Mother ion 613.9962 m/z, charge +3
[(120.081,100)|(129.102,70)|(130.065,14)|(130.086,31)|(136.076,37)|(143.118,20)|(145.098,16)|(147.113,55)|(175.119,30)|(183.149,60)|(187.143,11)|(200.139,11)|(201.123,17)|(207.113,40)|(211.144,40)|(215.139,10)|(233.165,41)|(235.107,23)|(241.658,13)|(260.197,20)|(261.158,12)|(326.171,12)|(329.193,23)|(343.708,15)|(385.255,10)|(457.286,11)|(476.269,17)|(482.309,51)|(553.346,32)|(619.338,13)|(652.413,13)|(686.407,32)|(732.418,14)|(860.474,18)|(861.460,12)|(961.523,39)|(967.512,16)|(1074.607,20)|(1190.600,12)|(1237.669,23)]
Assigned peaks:
  175.119 y1
  329.193 y3
  457.286 y4
  732.418 y6
  860.474 y7
  961.523 y8
  1074.607 y9
  1237.669 y10
  619.338 y10++
  261.158 b2
  233.165 a2
  120.081 immonium F
  136.076 immonium Y
Plausible peptides:
  IFGDGLYITQFQKPGR (0.99)
Modifications: none | Monoisotopic mass: 1838.9679 Da | Precursor error: -0.6 ppm | Matched intensity: 36% | Bonds covered: 9 of 15 | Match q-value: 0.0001
Probable second peptide in the scan: SFLQAISKDEAVAPPLR (3+), giving b2 235.107, y3 385.255, y4 482.309, y5 553.346, y6 652.413, b11 1190.600

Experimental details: Organism of origin: Arabidopsis thaliana. The study examines how Rubisco large subunit (RbcL) in Arabidopsis is processed at its N-terminus by chloroplast aminopeptidases (MetAP1C, AMPP2) and the acetyltransferase GNAT7. It asks how disrupting this pathway affects Rubisco assembly, stimulation and stability. This dataset is a quantitative proteome analysis related to AMPP2. Protein digestion was performed with trypsin. Note that the data were acquired on Orbitrap Exploris 480 with HCD fragmentation.